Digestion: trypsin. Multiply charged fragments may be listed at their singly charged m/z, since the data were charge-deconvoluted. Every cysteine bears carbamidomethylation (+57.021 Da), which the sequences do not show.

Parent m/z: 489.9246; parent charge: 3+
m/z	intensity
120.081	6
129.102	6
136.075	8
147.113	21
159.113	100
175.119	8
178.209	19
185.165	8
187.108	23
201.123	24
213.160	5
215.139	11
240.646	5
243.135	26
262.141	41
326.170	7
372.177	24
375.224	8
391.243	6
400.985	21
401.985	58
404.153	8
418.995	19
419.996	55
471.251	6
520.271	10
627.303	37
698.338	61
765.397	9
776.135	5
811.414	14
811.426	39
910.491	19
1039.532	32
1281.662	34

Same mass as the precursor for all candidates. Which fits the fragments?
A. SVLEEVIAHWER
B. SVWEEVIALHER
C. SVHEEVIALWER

Option A, SVLEEVIAHWER.

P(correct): 99%
Peak labels: 159.113: a2 | 698.338: y5 | 811.426: y6 | 627.303: y4 | 1281.662: y10 | 1039.532: y8 | 243.135: int. LE | 372.177: int. LEE | 187.108: b2 | 910.491: y7 | 215.139: int. LE-CO | 520.271: y8 2+ | 175.119: y1 | 185.165: int. VL-CO | 213.160: int. VL